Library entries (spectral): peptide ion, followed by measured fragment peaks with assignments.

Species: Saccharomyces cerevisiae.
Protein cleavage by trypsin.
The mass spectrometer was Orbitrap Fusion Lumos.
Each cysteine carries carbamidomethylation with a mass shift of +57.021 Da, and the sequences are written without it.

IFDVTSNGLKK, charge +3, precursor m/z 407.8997
{110.071, 13}
{120.081, 67} immonium F
{129.102, 33} y1-H2O
{130.086, 14} y1-NH3
{131.117, 7}
{136.076, 45}
{147.113, 28} y1
{148.060, 4}
{157.133, 51}
{169.097, 4}
{173.128, 4}
{175.119, 12}
{178.263, 11}
{183.112, 4}
{185.129, 27}
{187.108, 71}
{197.128, 4}
{199.180, 11}
{201.123, 7}
{207.112, 11}
{208.096, 4}
{209.103, 5}
{215.103, 14}
{217.097, 11}
{221.128, 4}
{226.154, 6}
{230.149, 8}
{233.165, 40} a2
{235.107, 34}
{239.175, 7}
{242.150, 6}
{242.186, 7}
{244.165, 25}
{248.160, 34}
{249.123, 4}
{259.104, 6} int(SNG)
{261.159, 7} b2
{263.103, 36}
{275.208, 16} y2
{279.651, 4}
{283.143, 4}
{285.156, 5} int(NGL)
{288.203, 4}
{301.186, 6}
{306.144, 11}
{308.171, 10}
{322.187, 4}
{345.213, 8}
{346.182, 6}
{358.210, 28}
{360.150, 5} int(TSNG)
{374.223, 13} y7 2+
{376.186, 5} b3
{382.175, 7}
{395.229, 29}
{395.570, 5}
{404.723, 8}
{419.203, 5}
{423.756, 7} y8 2+
{428.214, 4}
{440.242, 7}
{445.240, 5}
{445.313, 9} y4
{455.225, 4}
{459.268, 18}
{472.257, 4}
{481.270, 9} y9 2+
{483.222, 4}
{489.776, 4}
{530.303, 12}
{539.283, 6}
{540.285, 6}
{542.329, 5} y5-NH3
{545.295, 6}
{547.323, 9}
{549.317, 6}
{550.815, 4}
{551.316, 6}
{557.292, 23}
{558.294, 41} b5-H2O
{559.350, 13} y5
{566.336, 4}
{588.312, 12}
{611.319, 4}
{618.360, 19}
{628.859, 7}
{629.326, 58}
{646.388, 46} y6
{670.379, 7}
{671.379, 14}
{693.369, 9}
{700.367, 65}
{715.411, 16}
{729.425, 7} y7-H2O
{730.411, 8} y7-NH3
{747.436, 100} y7
{808.439, 4}
{846.503, 30} y8
{879.477, 6}
{961.530, 21} y9
Confidence: almost certain

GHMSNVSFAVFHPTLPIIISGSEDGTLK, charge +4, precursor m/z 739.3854
{110.071, 3} immonium H
{118.032, 3}
{120.081, 5} immonium F
{129.102, 7} y1-H2O
{136.076, 6}
{147.113, 5} y1
{173.128, 4}
{175.119, 4}
{178.260, 8}
{178.270, 3}
{183.149, 4} int(LP-CO)
{185.165, 5}
{195.088, 14} b2
{199.181, 6}
{200.139, 4}
{201.123, 8} y4-NH3 2+
{211.144, 4} int(LP)
{214.118, 3} int(NV)
{215.138, 3} int(TL)
{228.134, 4}
{240.134, 3}
{240.159, 3}
{245.113, 13}
{249.159, 5}
{260.196, 3} y2
{280.165, 3}
{324.227, 3} int(LPI)
{326.128, 9} b3
{327.202, 3}
{373.208, 4}
{413.161, 3} b4
{418.266, 9} y4
{424.256, 3}
{444.244, 3}
{522.333, 4} int(PTLPI)
{533.293, 8} y5
{576.325, 3}
{616.220, 3}
{626.271, 13} b6
{638.824, 3}
{644.325, 3} y6-H2O
{657.808, 3} b12 2+
{658.309, 3} b12 2+ M+1
{662.337, 6} y6
{710.364, 3}
{713.304, 3} b7
{722.343, 3}
{723.333, 4}
{729.298, 4}
{747.851, 5} b14-H2O 2+
{749.368, 17} y7
{756.858, 7} b14 2+
{779.444, 3}
{788.377, 4} y8-H2O
{791.382, 5}
{795.881, 3}
{796.373, 3}
{799.427, 8}
{799.901, 5}
{804.393, 20} b15-H2O 2+
{806.390, 64} y8
{813.399, 64} b15 2+
{830.425, 4}
{837.393, 3}
{853.427, 3}
{860.374, 4} b8
{861.925, 11} b16 2+
{875.409, 13} y9-H2O
{886.968, 4}
{893.422, 100} y9
{900.951, 4}
{901.442, 4}
{904.471, 13}
{907.535, 4}
{909.462, 4} b17-H2O 2+
{909.957, 6} b17-NH3 2+
{918.468, 88} b17 2+
{927.535, 5}
{931.410, 6} b9
{936.477, 4}
{951.498, 4}
{961.010, 6}
{975.009, 43} b18 2+
{988.491, 6} y10-H2O
{1000.531, 3}
{1006.506, 39} y10
{1012.482, 8}
{1014.578, 5}
{1015.568, 5}
{1016.013, 3}
{1019.514, 3}
{1030.480, 5} b10
{1055.627, 8}
{1119.593, 9} y11
{1120.611, 5}
{1151.646, 9}
{1177.549, 4} b11
{1200.671, 5}
{1210.665, 6}
{1314.600, 6} b12
Confidence: almost certain

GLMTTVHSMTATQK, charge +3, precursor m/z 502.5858
{110.071, 6} immonium H
{120.081, 6}
{129.102, 10} y1-H2O
{130.086, 6} y1-NH3
{136.076, 22}
{143.118, 97} a2
{147.113, 11} y1
{157.134, 3}
{160.079, 5}
{171.113, 18} b2
{173.128, 21} int(TV-CO)
{175.119, 5}
{185.092, 5} int(TT-H2O)
{185.129, 3}
{201.123, 18} int(TV)
{203.102, 3} int(TT)
{205.100, 5} int(MT-CO)
{212.102, 3}
{213.087, 5}
{233.095, 6} int(MT)
{233.165, 7}
{237.134, 3} int(VH)
{240.134, 8}
{257.132, 3}
{257.160, 3} y2-H2O
{258.145, 6} y2-NH3
{275.171, 5} y2
{281.051, 3}
{284.160, 5}
{298.122, 4}
{299.061, 12}
{316.132, 12} int(MTT-H2O)
{327.166, 5}
{334.142, 4} int(MTT)
{359.027, 3}
{376.219, 8} y3
{415.036, 7}
{415.200, 6}
{416.261, 5}
{439.230, 4} int(TTVH)
{443.215, 8} y8-H2O 2+
{447.256, 5} y4
{447.579, 7}
{452.221, 31} y8 2+
{542.276, 4}
{543.272, 8} y10-H2O 2+
{545.304, 22}
{548.304, 11} y5
{552.280, 16} y10 2+
{564.325, 8}
{564.826, 28}
{570.271, 6}
{573.336, 4}
{574.339, 9}
{585.292, 4}
{593.796, 9} y11-H2O 2+
{594.294, 9} y11-NH3 2+
{602.803, 51} y11 2+
{607.794, 5}
{622.337, 5}
{650.312, 4}
{650.812, 4}
{657.302, 4}
{658.389, 11}
{659.319, 25} y12-H2O 2+
{668.324, 52} y12 2+
{670.866, 13}
{672.404, 3}
{673.407, 9}
{675.367, 3}
{676.372, 4}
{679.345, 12} y6
{704.365, 5}
{741.343, 4}
{742.344, 10}
{745.419, 10}
{748.357, 4}
{766.377, 50} y7
{802.442, 67}
{811.379, 4}
{816.446, 4}
{817.450, 12}
{818.452, 16}
{855.432, 4}
{871.464, 8}
{885.410, 4}
{886.412, 4} y8-NH3
{887.489, 4}
{888.487, 7}
{889.476, 100}
{899.459, 3}
{900.462, 4}
{903.435, 53} y8
{912.424, 4}
{942.415, 3}
{960.427, 4}
{1002.506, 8} y9
{1043.462, 5}
{1061.478, 4}
{1103.555, 7} y10
Confidence: almost certain

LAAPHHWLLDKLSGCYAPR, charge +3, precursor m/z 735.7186
{110.071, 5} immonium H
{118.032, 2}
{120.081, 2}
{129.102, 16}
{136.076, 3} immonium Y
{147.113, 2}
{157.134, 9} a2
{175.119, 6} y1
{185.128, 19} b2
{201.123, 8} int(LS)
{207.124, 3} int(PH-CO)
{226.118, 6}
{235.119, 11} int(PH)
{239.176, 3}
{240.159, 2}
{244.129, 7} int(DK)
{255.145, 5} y2-NH3
{256.165, 5} b3
{272.172, 6} y2
{275.125, 3} int(HH)
{324.145, 3} int(HW)
{343.209, 4} y3
{357.214, 3} int(LDK)
{372.177, 5} int(PHH)
{407.211, 3} b7 2+
{449.757, 4}
{463.754, 2} b8 2+
{490.276, 5} b5
{506.271, 6} y4
{514.277, 2}
{526.271, 9} y9 2+
{558.258, 2} int(PHHW)
{561.815, 3}
{570.821, 5}
{572.626, 3}
{577.810, 4} b10 2+
{583.785, 4} y10 2+
{599.340, 3} a6
{618.314, 7}
{621.642, 3}
{627.335, 8} b6
{633.352, 2}
{640.327, 3} y11 2+
{641.857, 6} b11 2+
{644.663, 2}
{650.665, 16} y16 3+
{665.338, 4}
{666.300, 5} y5
{671.341, 5} int(PHHWL)
{674.344, 6} y17 3+
{684.401, 3}
{689.394, 5} b12-H2O 2+
{689.895, 6} b12-H2O 2+ M+1
{696.870, 2} y12 2+
{697.371, 3} y12 2+ M+1
{698.025, 4} y18 3+
{698.345, 2}
{698.409, 9}
{698.693, 4}
{698.900, 7}
{723.324, 34} y6
{729.718, 2} precursor-H2O 3+
{741.915, 4} b13 2+
{769.459, 2}
{784.425, 5} int(PHHWLL)
{785.424, 5} a7
{789.909, 11} y13 2+
{792.346, 3} y7-H2O
{802.398, 2}
{810.357, 100} y7
{813.417, 10} b7
{849.432, 3} y14-H2O 2+
{855.466, 3}
{858.439, 22} y14 2+
{888.511, 3}
{898.509, 2} a8
{899.449, 7}
{915.005, 2}
{918.472, 2}
{923.440, 49} y8
{926.501, 13} b8
{926.966, 9} y15 2+
{927.486, 11}
{931.964, 3} b16 2+
{966.492, 2} y16-H2O 2+
{970.490, 4}
{975.494, 17} y16 2+
{1011.014, 6} y17 2+
{1011.508, 8} y17 2+ M+1
{1027.544, 4}
{1039.585, 11} b9
{1046.528, 6} y18 2+
{1051.536, 12} y9
{1154.612, 14} b10
{1166.563, 12} y10
{1171.641, 3}
{1279.648, 7} y11
{1282.708, 2} b11
{1392.732, 5} y12
{1578.817, 4} y13
Confidence: almost certain